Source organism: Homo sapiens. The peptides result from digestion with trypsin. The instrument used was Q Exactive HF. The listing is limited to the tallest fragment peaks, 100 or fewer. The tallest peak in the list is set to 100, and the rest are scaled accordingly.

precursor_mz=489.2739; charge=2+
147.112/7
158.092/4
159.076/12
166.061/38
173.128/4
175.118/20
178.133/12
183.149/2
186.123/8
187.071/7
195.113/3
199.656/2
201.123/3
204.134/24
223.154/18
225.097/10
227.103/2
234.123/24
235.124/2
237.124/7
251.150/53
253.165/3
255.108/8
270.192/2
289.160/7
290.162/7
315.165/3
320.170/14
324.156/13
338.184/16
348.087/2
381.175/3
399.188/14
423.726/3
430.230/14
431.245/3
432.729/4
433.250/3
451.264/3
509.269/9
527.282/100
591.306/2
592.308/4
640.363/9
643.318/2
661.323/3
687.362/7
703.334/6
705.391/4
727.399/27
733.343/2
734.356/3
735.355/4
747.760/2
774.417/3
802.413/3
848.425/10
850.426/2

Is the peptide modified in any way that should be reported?
No, nothing to report.

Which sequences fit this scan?
IHSLPPEGK, probability 0.99

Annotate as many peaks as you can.
147.112	y1
159.076	internal-EG-CO
173.128	internal-SL-CO
186.123	y2-H2O
187.071	internal-EG
195.113	internal-PP
201.123	internal-SL
204.134	y2
223.154	a2
225.097	internal-HS
227.103	internal-PE
251.150	b2
315.165	y3-H2O
320.170	b3-H2O
324.156	internal-PPE
338.184	b3
381.175	internal-PPEG
423.726	y8-H2O++
430.230	y4
432.729	y8++
433.250	b4-H2O
451.264	b4
509.269	y5-H2O
527.282	y5
640.363	y6
727.399	y7
774.417	b7

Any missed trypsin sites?
Zero missed sites.

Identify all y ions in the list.
y1, y2, y4, y5, y6, y7 and y8.